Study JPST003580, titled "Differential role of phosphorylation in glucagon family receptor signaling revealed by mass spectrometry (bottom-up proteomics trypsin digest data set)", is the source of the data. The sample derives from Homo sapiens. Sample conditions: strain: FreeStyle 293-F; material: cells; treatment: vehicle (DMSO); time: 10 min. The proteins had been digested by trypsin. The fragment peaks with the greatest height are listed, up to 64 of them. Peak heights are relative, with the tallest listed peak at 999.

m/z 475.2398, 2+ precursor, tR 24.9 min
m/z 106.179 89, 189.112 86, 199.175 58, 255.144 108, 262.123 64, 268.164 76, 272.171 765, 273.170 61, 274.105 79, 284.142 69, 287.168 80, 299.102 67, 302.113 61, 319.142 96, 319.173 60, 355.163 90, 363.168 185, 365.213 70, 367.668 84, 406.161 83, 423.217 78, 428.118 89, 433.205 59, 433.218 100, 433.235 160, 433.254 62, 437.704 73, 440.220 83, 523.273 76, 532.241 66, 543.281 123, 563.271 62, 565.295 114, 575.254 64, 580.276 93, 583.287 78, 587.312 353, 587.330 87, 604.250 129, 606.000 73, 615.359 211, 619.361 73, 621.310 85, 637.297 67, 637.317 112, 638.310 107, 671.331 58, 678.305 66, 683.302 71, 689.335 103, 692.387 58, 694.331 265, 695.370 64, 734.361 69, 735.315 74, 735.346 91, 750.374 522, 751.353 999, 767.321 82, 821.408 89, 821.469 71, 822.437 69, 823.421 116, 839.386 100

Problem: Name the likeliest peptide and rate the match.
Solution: [+57.0215]-AAYLSDPR [90%]

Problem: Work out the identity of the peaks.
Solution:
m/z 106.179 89 [unassigned], 189.112 86 [unassigned], 199.175 58 [unassigned], 255.144 108 [y2-17], 262.123 64 [unassigned], 268.164 76 [unassigned], 272.171 765 [y2], 273.170 61 [unassigned], 274.105 79 [unassigned], 284.142 69 [unassigned], 287.168 80 [unassigned], 299.102 67 [unassigned], 302.113 61 [unassigned], 319.142 96 [unassigned], 319.173 60 [unassigned], 355.163 90 [unassigned], 363.168 185 [b3], 365.213 70 [unassigned], 367.668 84 [unassigned], 406.161 83 [unassigned], 423.217 78 [unassigned], 428.118 89 [unassigned], 433.205 59 [unassigned], 433.218 100 [unassigned], 433.235 160 [unassigned], 433.254 62 [unassigned], 437.704 73 [unassigned], 440.220 83 [unassigned], 523.273 76 [unassigned], 532.241 66 [unassigned], 543.281 123 [unassigned], 563.271 62 [unassigned], 565.295 114 [unassigned], 575.254 64 [unassigned], 580.276 93 [unassigned], 583.287 78 [unassigned], 587.312 353 [y5], 587.330 87 [unassigned], 604.250 129 [unassigned], 606.000 73 [unassigned], 615.359 211 [unassigned], 619.361 73 [unassigned], 621.310 85 [unassigned], 637.297 67 [unassigned], 637.317 112 [unassigned], 638.310 107 [unassigned], 671.331 58 [unassigned], 678.305 66 [b6], 683.302 71 [unassigned], 689.335 103 [unassigned], 692.387 58 [unassigned], 694.331 265 [unassigned], 695.370 64 [unassigned], 734.361 69 [unassigned], 735.315 74 [unassigned], 735.346 91 [unassigned], 750.374 522 [y6], 751.353 999 [unassigned], 767.321 82 [unassigned], 821.408 89 [y7], 821.469 71 [unassigned], 822.437 69 [unassigned], 823.421 116 [unassigned], 839.386 100 [unassigned]

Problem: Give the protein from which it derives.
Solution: DNA-dependent protein kinase catalytic subunit (PRKDC, P78527), residues 3826 to 3833.